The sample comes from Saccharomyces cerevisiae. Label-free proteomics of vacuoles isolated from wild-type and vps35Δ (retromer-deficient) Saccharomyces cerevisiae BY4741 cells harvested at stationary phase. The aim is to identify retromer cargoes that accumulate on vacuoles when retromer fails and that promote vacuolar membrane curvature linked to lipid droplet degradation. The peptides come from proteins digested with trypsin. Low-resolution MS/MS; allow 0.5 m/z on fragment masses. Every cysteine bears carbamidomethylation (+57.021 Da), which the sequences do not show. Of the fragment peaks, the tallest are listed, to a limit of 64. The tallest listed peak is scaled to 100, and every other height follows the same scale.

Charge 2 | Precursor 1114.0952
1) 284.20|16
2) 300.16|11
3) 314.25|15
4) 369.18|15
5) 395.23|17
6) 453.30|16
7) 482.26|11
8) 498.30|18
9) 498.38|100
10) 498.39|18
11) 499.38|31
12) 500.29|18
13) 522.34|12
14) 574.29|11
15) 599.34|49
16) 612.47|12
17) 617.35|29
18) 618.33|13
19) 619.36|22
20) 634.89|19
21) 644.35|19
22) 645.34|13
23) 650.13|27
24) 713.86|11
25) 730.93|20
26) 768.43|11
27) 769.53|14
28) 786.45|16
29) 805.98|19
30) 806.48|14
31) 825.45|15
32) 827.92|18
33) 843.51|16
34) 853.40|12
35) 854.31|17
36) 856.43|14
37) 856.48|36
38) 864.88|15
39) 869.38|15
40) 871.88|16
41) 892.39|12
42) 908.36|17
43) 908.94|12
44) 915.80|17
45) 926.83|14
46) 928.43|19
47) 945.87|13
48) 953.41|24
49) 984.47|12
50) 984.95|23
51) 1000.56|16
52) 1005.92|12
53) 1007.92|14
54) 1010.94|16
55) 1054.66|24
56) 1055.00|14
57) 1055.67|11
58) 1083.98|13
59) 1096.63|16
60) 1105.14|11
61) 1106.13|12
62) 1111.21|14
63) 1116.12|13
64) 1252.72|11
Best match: IVSESTPAATESPTSGTIPLIR
Match probability: 90%
Modified residues: none; Elemental formula: C96H163N25O35; Mass error: +0.7 ppm; Intensity explained: 26%; Source protein: SWR1-complex protein 3 (SWC3, P31376); Position in protein: 128-149; Taxon: Saccharomyces cerevisiae; Order not shown by the fragments: I1-S3, E4-T6, P7-A9, T10-S12, P13-S15, G16-I18, P19-R22
Peak labels:
1) 284.20|16 "none"
2) 300.16|11 "b3"
3) 314.25|15 "none"
4) 369.18|15 "none"
5) 395.23|17 "none"
6) 453.30|16 "none"
7) 482.26|11 "none"
8) 498.30|18 "none"
9) 498.38|100 "y4"
10) 498.39|18 "none"
11) 499.38|31 "none"
12) 500.29|18 "none"
13) 522.34|12 "none"
14) 574.29|11 "none"
15) 599.34|49 "b6-18"
16) 612.47|12 "none"
17) 617.35|29 "b6"
18) 618.33|13 "b6 isotope"
19) 619.36|22 "none"
20) 634.89|19 "none"
21) 644.35|19 "none"
22) 645.34|13 "none"
23) 650.13|27 "none"
24) 713.86|11 "none"
25) 730.93|20 "none"
26) 768.43|11 "none"
27) 769.53|14 "y7"
28) 786.45|16 "none"
29) 805.98|19 "y16(2+)"
30) 806.48|14 "none"
31) 825.45|15 "none"
32) 827.92|18 "none"
33) 843.51|16 "none"
34) 853.40|12 "none"
35) 854.31|17 "none"
36) 856.43|14 "b9"
37) 856.48|36 "none"
38) 864.88|15 "none"
39) 869.38|15 "none"
40) 871.88|16 "none"
41) 892.39|12 "none"
42) 908.36|17 "none"
43) 908.94|12 "none"
44) 915.80|17 "none"
45) 926.83|14 "none"
46) 928.43|19 "none"
47) 945.87|13 "none"
48) 953.41|24 "none"
49) 984.47|12 "none"
50) 984.95|23 "none"
51) 1000.56|16 "none"
52) 1005.92|12 "none"
53) 1007.92|14 "none"
54) 1010.94|16 "none"
55) 1054.66|24 "y10"
56) 1055.00|14 "none"
57) 1055.67|11 "none"
58) 1083.98|13 "none"
59) 1096.63|16 "none"
60) 1105.14|11 "p-18(2+)"
61) 1106.13|12 "none"
62) 1111.21|14 "none"
63) 1116.12|13 "none"
64) 1252.72|11 "y12-18 or b13-18"